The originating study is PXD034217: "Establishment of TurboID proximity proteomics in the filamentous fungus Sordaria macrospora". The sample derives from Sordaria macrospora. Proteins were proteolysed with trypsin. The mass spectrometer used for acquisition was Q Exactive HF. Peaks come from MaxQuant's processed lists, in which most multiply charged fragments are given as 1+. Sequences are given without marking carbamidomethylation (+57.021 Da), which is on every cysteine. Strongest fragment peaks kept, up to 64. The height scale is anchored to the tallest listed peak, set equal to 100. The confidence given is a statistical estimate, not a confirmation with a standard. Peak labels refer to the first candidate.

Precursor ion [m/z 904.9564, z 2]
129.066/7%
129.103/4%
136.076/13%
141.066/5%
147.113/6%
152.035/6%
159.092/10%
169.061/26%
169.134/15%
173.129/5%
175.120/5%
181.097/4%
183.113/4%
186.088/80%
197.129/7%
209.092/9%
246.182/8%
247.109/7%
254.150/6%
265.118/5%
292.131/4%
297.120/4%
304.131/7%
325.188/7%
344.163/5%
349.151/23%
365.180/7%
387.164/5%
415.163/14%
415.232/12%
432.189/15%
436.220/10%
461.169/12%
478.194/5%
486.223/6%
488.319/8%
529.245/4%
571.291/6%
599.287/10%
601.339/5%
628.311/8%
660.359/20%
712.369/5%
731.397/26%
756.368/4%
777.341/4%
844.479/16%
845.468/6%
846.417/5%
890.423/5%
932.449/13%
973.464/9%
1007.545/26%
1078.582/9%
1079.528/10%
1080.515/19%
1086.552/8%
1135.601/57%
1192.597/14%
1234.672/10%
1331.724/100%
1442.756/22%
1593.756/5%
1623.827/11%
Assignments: 147.113 is y(1), 246.182 is y(2), 660.359 is y(6), 731.397 is y(7), 844.479 is y(8), 1007.545 is y(9), 1078.582 is y(10), 1135.601 is y(11), 1234.672 is y(12), 1331.724 is y(13), 1623.827 is y(15), 186.088 is b(2), 349.151 is b(3), 478.194 is b(4), 129.103 is y(1)-H2O, 1442.756 is y(14)-H2O, 169.061 is b(2)-NH3, 461.169 is b(4)-NH3, 129.066 is GA internal, 169.134 is PV-CO internal, 197.129 is PV internal, 254.150 is PVG internal, 292.131 is QY internal, 325.188 is PVGA internal, 601.339 is PVGAYL internal, 136.076 is imm. Y
Likeliest peptide: GQYT[+27.9949]PVGAYLAGDEIVK, 0.90
Chemical formula: C82H125N19O27 | Precursor mass error: -0.5 ppm | Bonds covered: 12 of 16 | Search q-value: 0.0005 | Protein's organism: Sordaria macrospora